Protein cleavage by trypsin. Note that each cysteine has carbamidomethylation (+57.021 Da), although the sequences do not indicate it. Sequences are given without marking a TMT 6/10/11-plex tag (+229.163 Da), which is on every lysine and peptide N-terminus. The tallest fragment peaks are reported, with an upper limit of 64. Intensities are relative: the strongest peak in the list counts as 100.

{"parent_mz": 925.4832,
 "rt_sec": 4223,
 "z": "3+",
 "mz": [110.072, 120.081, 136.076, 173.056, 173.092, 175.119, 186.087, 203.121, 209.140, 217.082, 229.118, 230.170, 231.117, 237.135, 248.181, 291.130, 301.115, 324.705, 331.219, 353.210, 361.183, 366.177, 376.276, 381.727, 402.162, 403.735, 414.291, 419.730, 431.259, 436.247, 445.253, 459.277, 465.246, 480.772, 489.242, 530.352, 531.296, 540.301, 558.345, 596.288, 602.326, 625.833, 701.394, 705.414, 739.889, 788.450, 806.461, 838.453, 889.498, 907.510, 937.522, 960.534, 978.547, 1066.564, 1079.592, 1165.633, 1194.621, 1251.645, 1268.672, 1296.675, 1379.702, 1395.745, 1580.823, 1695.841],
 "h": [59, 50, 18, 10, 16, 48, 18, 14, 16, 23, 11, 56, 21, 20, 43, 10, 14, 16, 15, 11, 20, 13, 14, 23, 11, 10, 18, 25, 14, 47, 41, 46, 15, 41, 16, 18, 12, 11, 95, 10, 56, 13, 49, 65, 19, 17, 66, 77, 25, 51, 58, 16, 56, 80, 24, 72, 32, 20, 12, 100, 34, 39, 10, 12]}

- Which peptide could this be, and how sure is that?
  TQVFTTATDGQVMVEVHVLQGER, confident, 99%

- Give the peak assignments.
  Imm-H (110.072), Imm-F (120.081), int. DG (173.056), int. TA (173.092), y1 (175.119), int. GQ (186.087), int. VM-CO (203.121), int. VH-CO (209.140), int. TD (217.082), int. VE (229.118), intact tag (230.170), int. VM (231.117), int. VH (237.135), int. DGQ (301.115), b1 (331.219), y3 (361.183), int. EVH (366.177), int. TDGQ (402.162), y7(2+) (419.730), b2 (459.277), int. VEVH (465.246), y4 (489.242), a3 (530.352), b3 (558.345), y5 (602.326), y6 (701.394), b4 (705.414), b5-H2O (788.450), b5 (806.461), y7 (838.453), b6-H2O (889.498), b6 (907.510), y8 (937.522), b7-H2O (960.534), b7 (978.547), y9 (1066.564), b8 (1079.592), y10 (1165.633), b9 (1194.621), b10 (1251.645), y11 (1296.675), b11 (1379.702), y12 (1395.745), y14 (1580.823), y15 (1695.841)

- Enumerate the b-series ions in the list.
  b1, b2, b3, b4, b5, b6, b7, b8, b9, b10 and b11.

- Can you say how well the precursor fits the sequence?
  Since the calculated m/z is 925.4830, the error works out to +0.2 ppm.